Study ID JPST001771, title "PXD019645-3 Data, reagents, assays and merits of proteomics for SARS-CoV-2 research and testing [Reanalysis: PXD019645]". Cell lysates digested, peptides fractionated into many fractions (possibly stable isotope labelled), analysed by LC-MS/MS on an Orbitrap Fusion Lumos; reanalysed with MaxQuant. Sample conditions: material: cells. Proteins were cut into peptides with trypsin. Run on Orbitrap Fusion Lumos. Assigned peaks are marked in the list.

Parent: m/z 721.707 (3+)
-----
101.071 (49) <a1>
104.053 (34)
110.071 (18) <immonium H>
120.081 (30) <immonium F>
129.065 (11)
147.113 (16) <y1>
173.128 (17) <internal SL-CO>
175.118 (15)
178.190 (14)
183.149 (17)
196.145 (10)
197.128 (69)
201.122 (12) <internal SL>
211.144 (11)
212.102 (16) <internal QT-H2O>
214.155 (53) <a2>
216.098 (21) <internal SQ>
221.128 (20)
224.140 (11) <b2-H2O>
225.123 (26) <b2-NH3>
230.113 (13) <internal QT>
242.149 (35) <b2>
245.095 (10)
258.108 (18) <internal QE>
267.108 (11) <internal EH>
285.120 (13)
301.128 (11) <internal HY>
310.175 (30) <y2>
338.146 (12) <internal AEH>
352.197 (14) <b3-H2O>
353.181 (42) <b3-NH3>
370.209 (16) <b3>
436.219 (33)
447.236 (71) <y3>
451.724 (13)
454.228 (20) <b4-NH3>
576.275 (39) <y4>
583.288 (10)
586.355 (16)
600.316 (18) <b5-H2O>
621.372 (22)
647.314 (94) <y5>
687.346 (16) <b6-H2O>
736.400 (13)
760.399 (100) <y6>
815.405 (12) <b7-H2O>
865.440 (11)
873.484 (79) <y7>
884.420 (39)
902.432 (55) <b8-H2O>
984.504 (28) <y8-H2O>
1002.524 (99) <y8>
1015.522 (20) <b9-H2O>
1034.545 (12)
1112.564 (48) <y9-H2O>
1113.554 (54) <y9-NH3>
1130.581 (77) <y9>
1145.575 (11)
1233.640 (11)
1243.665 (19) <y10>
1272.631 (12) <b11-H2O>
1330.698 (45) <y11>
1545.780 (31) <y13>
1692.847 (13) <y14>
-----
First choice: QLQTFSQSLQELLAEHYK, probability 99%
Modifications: none; Formula: C97H151N25O31; Theoretical neutral mass: 2162.1008 Da; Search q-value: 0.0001